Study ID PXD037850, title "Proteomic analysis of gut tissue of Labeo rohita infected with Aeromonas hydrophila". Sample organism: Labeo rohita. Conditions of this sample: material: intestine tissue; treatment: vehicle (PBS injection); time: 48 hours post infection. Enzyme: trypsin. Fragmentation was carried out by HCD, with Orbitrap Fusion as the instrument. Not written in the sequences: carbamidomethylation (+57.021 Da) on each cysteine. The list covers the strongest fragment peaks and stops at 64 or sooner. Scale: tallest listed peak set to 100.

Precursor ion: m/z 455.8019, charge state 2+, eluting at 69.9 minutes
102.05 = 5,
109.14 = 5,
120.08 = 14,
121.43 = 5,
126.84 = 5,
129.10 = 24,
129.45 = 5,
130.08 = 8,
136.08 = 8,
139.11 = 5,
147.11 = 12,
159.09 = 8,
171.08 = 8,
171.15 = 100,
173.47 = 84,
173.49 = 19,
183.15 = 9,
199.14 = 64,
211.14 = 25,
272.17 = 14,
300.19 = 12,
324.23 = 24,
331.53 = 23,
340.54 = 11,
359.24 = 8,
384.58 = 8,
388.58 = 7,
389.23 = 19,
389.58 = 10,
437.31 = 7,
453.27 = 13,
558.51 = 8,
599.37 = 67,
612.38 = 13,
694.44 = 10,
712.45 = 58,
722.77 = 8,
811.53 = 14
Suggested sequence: VVLPLLEK, 99%
Modified residues: none | Chemical formula: C44H79N9O11 | Theoretical neutral mass: 909.5899 Da | Precursor error: -0.7 ppm
Annotation:
ion	m/z
a(2)	171.15
y(5)	599.37
b(2)	199.14
y(6)	712.45
LP internal	211.14
LPL internal	324.23
y(1)-H2O	129.10
y(3)	389.23
y(7)	811.53
PLLE internal	453.27
y(5)^2	300.19
y(1)	147.11
y(6)-H2O	694.44
LP-CO internal	183.15
y(1)-NH3	130.08
LPLL internal	437.31
imm. E	102.05